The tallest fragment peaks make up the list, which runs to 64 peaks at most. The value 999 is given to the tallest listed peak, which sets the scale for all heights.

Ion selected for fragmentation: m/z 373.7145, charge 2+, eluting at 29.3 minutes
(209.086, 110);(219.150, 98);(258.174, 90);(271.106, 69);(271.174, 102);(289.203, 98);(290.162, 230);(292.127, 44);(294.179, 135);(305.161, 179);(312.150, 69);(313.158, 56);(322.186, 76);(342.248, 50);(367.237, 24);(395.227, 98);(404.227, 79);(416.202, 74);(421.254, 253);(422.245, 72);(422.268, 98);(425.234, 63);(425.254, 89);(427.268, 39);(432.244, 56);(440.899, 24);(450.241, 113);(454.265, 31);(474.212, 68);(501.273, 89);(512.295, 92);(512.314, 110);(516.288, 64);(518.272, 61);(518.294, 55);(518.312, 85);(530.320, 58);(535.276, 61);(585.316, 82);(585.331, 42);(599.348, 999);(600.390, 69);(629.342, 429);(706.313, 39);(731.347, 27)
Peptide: no confident match
Neutral mass: 745.414 Da

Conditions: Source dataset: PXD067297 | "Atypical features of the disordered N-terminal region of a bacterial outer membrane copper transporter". The biological material was derived from Caulobacter vibrioides NA1000. Experimental condition: strain: NA1000; medium: PYE. enzyme=trypsin. The data come from timsTOF Pro.